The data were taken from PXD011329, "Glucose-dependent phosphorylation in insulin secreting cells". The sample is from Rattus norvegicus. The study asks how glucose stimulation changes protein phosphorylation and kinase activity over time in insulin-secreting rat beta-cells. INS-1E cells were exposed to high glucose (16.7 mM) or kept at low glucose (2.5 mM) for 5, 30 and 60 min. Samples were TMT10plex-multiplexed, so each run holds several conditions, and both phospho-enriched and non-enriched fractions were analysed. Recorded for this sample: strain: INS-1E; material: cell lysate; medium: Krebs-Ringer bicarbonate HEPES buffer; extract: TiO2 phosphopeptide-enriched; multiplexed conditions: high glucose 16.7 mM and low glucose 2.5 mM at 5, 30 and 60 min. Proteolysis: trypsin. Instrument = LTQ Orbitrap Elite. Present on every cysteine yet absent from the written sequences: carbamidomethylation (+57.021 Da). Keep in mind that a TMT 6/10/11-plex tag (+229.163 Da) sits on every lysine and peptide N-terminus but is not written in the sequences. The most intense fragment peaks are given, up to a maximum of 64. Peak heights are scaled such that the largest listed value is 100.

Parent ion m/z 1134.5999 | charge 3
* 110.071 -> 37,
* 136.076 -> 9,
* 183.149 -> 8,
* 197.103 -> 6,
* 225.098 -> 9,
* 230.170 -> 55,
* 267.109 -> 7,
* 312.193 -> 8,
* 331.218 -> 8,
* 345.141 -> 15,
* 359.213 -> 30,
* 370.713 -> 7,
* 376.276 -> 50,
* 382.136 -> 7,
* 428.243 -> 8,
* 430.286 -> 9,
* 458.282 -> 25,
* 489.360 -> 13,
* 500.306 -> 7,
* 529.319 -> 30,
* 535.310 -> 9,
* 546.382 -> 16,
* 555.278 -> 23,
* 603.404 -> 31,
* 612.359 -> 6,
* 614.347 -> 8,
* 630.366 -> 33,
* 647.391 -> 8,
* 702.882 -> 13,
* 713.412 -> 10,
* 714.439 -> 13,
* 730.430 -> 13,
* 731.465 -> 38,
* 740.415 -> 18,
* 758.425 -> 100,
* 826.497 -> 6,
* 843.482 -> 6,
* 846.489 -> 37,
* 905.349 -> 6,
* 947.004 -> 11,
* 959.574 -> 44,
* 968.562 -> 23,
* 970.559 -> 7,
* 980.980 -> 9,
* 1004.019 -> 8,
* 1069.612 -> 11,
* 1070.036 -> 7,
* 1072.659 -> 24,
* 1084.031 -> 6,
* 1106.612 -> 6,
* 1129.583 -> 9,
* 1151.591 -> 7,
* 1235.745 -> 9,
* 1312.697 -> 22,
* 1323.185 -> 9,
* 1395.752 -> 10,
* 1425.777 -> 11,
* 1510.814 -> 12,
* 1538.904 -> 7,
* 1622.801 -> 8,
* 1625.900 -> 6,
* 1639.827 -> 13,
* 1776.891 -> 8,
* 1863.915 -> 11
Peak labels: 376.276 -> y1 +K, 489.360 -> y2 +L, 546.382 -> y3 +G, 603.404 -> y4 +G, 731.465 -> y5 +Q, 846.489 -> y6 +D, 959.574 -> y7 +L, 1072.659 -> y8 +I, 1395.752 -> y10 +CY, 1639.827 -> y12 +ED, 1776.891 -> y13 +H, 1863.915 -> y14 +S, 359.213 -> b1 +E, 458.282 -> b2 +V, 529.319 -> b3 +A, 630.366 -> b4 +T, 758.425 -> b5 +Q, 968.562 -> b7 +PL, 1069.612 -> b8 +T, 1312.697 -> b10 +QD, 1425.777 -> b11 +L, 1625.900 -> b13 +LS, 1004.019 -> b16++ +HED, 1084.031 -> b17++ +C, 714.439 -> y5-NH3, 1622.801 -> y12-NH3, 612.359 -> b4-H2O, 740.415 -> b5-H2O, 331.218 -> a1, 430.286 -> a2, 730.430 -> a5, 197.103 -> internal SH-CO, 225.098 -> internal SH, 267.109 -> internal HE, 312.193 -> internal PLT, 345.141 -> internal TQD, 382.136 -> internal HED, 555.278 -> internal PLTQD, 110.071 -> immonium H, 136.076 -> immonium Y, 230.170 -> cleaved tag
Proposed sequence: EVATQPLTQDLLSHEDCYILDQGGLK (confidence 0.99)
Theoretical neutral mass: 3400.7590 Da; Error: +5.5 ppm; Matched intensity: 82%; Bonds covered: 22 of 25; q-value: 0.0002; Taxon: Rattus norvegicus; Observed mass: 3400.778 Da